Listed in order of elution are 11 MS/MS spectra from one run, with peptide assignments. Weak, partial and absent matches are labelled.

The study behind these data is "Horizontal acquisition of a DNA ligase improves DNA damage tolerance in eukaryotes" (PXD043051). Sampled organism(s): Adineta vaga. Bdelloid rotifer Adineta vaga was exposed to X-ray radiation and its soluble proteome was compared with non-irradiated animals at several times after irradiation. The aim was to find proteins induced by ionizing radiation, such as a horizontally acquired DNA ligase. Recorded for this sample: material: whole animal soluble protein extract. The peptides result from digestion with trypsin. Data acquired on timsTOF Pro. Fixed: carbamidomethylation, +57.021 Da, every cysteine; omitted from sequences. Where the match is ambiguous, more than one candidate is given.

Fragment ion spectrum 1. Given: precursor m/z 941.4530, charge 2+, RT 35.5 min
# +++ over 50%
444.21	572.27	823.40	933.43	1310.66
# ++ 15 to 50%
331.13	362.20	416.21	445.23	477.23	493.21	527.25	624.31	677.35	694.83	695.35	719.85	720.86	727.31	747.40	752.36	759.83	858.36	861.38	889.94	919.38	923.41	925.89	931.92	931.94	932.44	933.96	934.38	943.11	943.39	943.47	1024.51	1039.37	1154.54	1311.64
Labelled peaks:
747.40  y6
1310.66  y11
719.85  y12++
331.13  b3
444.21  b4
572.27  b5
933.43  b8
752.36  b7-H2O
416.21  a4
932.44  p-H2O++
677.35  int(PTYTTI)
Rank 1: DTNIQPTYTTIKDDEK
Chance of being right: 55%
Close rivals: none in contention

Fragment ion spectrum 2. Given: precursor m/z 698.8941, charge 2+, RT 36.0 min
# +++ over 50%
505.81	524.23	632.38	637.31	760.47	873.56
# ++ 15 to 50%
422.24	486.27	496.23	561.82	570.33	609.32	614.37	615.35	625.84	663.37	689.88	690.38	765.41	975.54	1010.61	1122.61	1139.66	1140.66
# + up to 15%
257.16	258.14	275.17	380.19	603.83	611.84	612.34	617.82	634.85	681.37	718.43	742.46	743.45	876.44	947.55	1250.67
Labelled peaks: none
Rank 1: unknown

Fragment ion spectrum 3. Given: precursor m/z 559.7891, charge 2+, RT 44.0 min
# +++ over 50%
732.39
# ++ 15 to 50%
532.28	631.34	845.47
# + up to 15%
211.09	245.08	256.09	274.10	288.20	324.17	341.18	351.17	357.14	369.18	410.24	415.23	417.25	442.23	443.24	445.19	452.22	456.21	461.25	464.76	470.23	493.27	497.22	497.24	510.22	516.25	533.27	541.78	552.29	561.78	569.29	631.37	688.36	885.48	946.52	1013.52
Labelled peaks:
288.20  y2
732.39  y6
845.47  y7
946.52  y8
274.10  b3
464.76  y8-H2O++
256.09  b3-H2O
369.18  b4-H2O
456.21  b5-H2O
245.08  int(ED)
445.19  int(ISED)
Rank 1: GDTISEDILR
Chance of being right: 85%
Close rivals: none in contention
Theoretical neutral mass: 1117.5615 Da
Bonds covered: 4 of 9

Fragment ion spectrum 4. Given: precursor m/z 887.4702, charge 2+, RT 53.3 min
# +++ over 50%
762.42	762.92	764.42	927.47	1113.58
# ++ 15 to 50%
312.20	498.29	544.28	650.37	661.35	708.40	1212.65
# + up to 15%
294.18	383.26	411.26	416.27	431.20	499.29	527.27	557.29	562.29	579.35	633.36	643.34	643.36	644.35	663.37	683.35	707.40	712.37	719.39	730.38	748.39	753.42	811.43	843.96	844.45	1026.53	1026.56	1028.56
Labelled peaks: none
Rank 1: unknown

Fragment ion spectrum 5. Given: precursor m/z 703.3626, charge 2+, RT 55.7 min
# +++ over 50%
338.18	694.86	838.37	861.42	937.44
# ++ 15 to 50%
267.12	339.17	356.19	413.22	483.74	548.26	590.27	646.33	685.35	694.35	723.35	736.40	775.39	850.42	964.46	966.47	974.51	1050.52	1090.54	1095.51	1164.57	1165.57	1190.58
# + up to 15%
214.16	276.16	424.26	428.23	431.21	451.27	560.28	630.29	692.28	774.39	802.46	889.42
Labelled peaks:
774.39  y6
1050.52  y8
1164.57  y9
356.19  b3
861.42  b7
974.51  b8
338.18  b3-H2O
339.17  b3-NH3
214.16  a2
694.35  p-H2O++
694.86  p-NH3++
1165.57  y9 13C
Rank 1: LQNYLDNIEQR
Chance of being right: 20%
Close rivals: LQNLYDNIEQR 10%
The peaks leave doubt about the order of one residue pair.

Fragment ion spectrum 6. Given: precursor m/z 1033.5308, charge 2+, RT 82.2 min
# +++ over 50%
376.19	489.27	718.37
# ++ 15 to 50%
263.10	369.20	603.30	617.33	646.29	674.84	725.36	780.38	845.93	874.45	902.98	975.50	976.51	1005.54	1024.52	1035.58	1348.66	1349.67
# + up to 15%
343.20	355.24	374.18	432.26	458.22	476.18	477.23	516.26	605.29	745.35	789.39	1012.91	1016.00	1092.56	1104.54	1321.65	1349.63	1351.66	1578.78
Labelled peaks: none
Rank 1: none found

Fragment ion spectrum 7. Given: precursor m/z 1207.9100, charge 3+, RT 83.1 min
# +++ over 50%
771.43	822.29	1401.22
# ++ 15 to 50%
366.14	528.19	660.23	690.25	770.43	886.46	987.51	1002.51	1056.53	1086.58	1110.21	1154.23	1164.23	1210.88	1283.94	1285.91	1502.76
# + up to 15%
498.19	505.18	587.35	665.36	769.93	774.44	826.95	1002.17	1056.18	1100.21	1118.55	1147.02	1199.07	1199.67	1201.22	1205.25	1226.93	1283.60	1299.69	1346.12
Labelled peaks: none
Rank 1: no confident match

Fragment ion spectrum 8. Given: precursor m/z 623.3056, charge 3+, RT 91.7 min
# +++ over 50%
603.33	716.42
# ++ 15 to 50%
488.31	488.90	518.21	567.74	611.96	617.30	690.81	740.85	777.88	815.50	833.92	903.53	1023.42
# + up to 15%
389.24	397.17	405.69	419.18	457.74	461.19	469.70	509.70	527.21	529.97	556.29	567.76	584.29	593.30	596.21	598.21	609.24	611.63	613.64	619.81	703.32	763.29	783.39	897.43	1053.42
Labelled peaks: none
Rank 1: unknown

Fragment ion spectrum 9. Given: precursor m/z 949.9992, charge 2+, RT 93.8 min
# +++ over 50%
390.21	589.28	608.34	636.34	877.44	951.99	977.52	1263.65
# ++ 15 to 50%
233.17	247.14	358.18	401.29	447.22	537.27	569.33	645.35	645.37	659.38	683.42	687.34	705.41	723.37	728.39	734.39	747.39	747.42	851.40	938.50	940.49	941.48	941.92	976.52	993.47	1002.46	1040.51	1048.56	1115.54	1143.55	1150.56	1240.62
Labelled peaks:
401.29  y3
977.52  y8
1048.56  y9
1263.65  y11
390.21  b3
537.27  b4
636.34  b5
723.37  b6
1150.56  b10-H2O
233.17  a2
608.34  a5
941.48  p-NH3++
Rank 1: IFEFVSQAVM(ox)TNDLIR
Chance of being right: 75%
Close rivals: none in contention

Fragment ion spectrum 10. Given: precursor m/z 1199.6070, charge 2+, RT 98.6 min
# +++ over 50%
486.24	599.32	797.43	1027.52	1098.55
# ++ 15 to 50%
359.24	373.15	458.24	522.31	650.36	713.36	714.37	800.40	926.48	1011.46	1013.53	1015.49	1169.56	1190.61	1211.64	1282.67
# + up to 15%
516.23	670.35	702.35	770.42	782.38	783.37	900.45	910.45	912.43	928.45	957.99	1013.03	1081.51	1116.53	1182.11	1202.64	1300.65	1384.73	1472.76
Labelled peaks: none
Rank 1: unassigned

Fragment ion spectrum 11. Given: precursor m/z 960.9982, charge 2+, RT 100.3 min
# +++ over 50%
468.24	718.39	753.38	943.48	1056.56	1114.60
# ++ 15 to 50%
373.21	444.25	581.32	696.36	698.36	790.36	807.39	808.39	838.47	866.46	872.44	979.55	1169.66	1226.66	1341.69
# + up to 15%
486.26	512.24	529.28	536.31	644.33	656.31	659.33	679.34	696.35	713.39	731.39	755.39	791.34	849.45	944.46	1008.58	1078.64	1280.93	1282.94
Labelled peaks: none
Rank 1: unknown